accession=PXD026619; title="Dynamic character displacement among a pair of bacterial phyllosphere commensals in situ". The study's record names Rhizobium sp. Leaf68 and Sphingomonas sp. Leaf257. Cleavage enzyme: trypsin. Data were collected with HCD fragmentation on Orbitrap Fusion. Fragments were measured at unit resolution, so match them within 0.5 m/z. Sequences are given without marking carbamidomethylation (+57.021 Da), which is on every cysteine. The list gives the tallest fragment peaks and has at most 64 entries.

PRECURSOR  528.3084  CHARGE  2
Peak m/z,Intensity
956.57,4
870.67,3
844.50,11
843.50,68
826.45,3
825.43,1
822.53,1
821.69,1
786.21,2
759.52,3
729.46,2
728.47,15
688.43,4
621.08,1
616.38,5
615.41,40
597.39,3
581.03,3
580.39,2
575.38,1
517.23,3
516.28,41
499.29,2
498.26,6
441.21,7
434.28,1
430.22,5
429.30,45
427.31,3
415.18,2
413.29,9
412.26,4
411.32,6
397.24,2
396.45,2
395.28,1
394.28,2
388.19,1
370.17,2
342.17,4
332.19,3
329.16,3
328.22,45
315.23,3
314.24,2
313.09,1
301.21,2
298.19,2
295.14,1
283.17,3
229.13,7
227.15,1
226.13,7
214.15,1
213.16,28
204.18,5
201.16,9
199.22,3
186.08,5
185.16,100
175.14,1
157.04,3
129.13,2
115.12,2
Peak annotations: y2 = 204.18; y3 = 332.19; y4 = 429.30; y5 = 516.28; y6 = 615.41; y7 = 728.47; y8 = 843.50; y9 = 956.57; b2 = 213.16; b3 = 328.22; b4 = 441.21; y1-H2O = 129.13; y3-H2O = 314.24; y3-NH3 = 315.23; y4-H2O = 411.32; y5-H2O = 498.26; y6-H2O = 597.39; y8-NH3 = 826.45; a2 = 185.16; a4 = 413.29; y4 13C = 430.22; y5 13C = 517.23; y6 13C = 616.38; y7 13C = 729.46; y8 13C = 844.50
Sequences that fit:
1. VIDIVSPQGK, 0.99
Mods: none; Molecular formula: C47H82N12O15; Matched intensity: 82%; Bond coverage: 8 of 9; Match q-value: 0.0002